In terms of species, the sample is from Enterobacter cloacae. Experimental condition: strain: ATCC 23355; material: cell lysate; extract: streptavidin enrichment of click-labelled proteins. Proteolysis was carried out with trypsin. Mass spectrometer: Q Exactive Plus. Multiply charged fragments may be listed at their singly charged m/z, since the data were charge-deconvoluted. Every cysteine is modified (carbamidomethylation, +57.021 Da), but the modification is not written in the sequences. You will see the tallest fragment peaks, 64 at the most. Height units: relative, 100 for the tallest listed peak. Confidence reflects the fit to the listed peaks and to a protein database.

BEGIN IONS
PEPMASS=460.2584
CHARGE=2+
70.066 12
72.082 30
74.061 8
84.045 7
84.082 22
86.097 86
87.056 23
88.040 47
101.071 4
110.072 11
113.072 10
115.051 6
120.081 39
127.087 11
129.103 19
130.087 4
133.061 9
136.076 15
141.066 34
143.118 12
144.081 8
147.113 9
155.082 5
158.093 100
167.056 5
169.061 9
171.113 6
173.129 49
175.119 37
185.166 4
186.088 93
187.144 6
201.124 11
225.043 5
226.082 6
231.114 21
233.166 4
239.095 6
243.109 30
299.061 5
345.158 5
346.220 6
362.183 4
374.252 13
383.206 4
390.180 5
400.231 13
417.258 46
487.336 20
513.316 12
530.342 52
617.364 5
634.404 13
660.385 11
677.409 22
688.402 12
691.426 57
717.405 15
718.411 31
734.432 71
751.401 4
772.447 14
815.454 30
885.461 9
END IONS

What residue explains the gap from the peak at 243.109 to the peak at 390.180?
The residue mass of phenylalanine (F) is 147.068, which matches the gap of 147.071.

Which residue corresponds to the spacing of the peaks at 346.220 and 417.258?
The spacing of 71.038 matches alanine (A), whose residue mass is 71.037.

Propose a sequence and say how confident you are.
NAGFIAK(+43.01)R
How sure: 0.90

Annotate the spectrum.
m/z 86.097: imm(L/I)
m/z 87.056: a(1)
m/z 120.081: imm(F)
m/z 158.093: a(2)
m/z 169.061: b(2)-NH3
m/z 175.119: y(1)
m/z 186.088: b(2)
m/z 226.082: b(3)-NH3
m/z 243.109: b(3)
m/z 346.220: y(2)
m/z 362.183: a(4)
m/z 390.180: b(4)
m/z 400.231: y(3)-NH3
m/z 417.258: y(3)
m/z 513.316: y(4)-NH3
m/z 530.342: y(4)
m/z 660.385: y(5)-NH3
m/z 677.409: y(5)
m/z 717.405: y(6)-NH3
m/z 734.432: y(6)

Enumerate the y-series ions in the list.
y1, y2, y3, y4, y5 and y6.

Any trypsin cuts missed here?
Zero missed sites.

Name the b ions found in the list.
b2, b3 and b4.